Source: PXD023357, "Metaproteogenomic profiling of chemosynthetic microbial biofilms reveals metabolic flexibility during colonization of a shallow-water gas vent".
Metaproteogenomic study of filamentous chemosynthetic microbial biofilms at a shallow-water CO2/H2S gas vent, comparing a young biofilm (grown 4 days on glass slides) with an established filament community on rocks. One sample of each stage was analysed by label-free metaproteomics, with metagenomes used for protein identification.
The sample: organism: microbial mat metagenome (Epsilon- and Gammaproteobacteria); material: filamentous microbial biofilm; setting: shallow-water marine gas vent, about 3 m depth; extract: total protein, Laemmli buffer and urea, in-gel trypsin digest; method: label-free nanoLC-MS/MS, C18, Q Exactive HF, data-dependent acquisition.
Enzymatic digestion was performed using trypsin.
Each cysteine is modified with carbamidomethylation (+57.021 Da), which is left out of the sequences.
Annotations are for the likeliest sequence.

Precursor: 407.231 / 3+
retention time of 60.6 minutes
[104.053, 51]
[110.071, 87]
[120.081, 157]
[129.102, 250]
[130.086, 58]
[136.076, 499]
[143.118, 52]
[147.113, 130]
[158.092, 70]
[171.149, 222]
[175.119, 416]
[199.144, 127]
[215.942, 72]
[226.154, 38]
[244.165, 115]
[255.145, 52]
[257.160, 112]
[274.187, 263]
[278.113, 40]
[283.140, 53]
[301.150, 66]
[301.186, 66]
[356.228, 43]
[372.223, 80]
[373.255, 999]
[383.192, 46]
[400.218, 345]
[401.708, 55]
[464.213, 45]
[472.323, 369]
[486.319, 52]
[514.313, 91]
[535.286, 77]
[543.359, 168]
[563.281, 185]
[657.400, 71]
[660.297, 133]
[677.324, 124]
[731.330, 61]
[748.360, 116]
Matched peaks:
175.119: y1
274.187: y2
373.255: y3
472.323: y4
543.359: y5
657.400: y6
301.150: b3
400.218: b4
563.281: b5
677.324: b6
748.360: b7
158.092: y1-NH3
257.160: y2-NH3
356.228: y3-NH3
283.140: b3-H2O
383.192: b4-NH3
660.297: b6-NH3
731.330: b7-NH3
372.223: a4
535.286: a5
171.149: internal-VV-CO
199.144: internal-VV
278.113: internal-YN
136.076: imm(Y)
Ranked matches: {"KGDVYNAVVVR": 0.99}
Elemental formula: C54H90N16O16
Calculated monoisotopic mass: 1218.6721 Da
Bond coverage: 8 of 10
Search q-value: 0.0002
Neutral mass: 1218.671 Da